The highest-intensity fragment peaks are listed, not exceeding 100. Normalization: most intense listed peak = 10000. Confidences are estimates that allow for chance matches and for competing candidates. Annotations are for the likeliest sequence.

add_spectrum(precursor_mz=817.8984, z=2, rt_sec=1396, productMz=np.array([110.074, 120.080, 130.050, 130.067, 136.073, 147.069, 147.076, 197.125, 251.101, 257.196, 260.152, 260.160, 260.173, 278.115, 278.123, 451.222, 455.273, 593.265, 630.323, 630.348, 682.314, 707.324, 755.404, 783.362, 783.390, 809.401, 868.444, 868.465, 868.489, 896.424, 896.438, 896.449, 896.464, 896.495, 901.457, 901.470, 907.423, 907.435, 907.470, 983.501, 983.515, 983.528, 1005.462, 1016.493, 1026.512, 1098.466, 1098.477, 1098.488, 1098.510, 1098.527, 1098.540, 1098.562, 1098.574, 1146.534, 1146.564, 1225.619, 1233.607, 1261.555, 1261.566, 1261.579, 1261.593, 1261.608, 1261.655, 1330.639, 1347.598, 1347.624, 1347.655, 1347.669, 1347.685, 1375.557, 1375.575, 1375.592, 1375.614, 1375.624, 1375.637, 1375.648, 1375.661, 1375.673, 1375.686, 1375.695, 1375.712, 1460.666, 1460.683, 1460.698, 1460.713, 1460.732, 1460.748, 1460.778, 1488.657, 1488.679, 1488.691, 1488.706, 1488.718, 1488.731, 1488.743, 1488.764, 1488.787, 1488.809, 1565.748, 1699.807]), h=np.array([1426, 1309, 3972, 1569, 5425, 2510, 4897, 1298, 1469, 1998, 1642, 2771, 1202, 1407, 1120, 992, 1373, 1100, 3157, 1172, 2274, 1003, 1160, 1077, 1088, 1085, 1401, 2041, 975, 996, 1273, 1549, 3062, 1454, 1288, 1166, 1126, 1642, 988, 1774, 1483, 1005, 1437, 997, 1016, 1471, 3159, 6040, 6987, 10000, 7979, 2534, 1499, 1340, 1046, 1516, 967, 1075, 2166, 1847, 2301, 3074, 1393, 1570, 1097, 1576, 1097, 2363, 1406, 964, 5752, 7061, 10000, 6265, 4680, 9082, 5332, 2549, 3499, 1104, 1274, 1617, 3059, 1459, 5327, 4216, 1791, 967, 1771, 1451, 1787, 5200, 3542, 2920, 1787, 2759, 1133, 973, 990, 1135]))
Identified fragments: 130.050 (y(1)-NH3), 136.073 (imm. Y), 147.076 (y(1)), 197.125 (a(2)), 260.160 (y(2)), 682.314 (b(6)), 783.362 (b(7)), 868.444 (a(8)), 896.449 (b(8)), 1098.510 (b(10)), 1261.566 (b(11)), 1347.624 (a(12)), 1375.614 (b(12)), 1460.698 (a(13)), 1488.691 (b(13))
Match: [Gln->pyro-Glu]-QLEDGRTLSDYNIQ [0.99]
Modifications: cyclisation to pyroglutamate on the N-terminus; Formula: C69H107N19O27; Precursor error: +14.6 ppm; Matched intensity: 20%; Backbone bonds with an ion: 7 of 13; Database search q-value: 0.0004; Observed mass: 1633.782 Da; Residues whose order the peaks leave open: Q1-R6, S9-D10

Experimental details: Source organism: Homo sapiens. Sample conditions: run type: fraction series; strain: IHW09060; material: HLA-homozygous B lymphoblastoid cells; medium: RPMI with 15% fetal bovine serum and sodium pyruvate; extract: HLA-DQ-bound peptides (SPVL3 antibody affinity eluate); fraction: RP-HPLC fraction 23. Sample preparation did not include digestion with a protease. Instrument | TripleTOF 5600.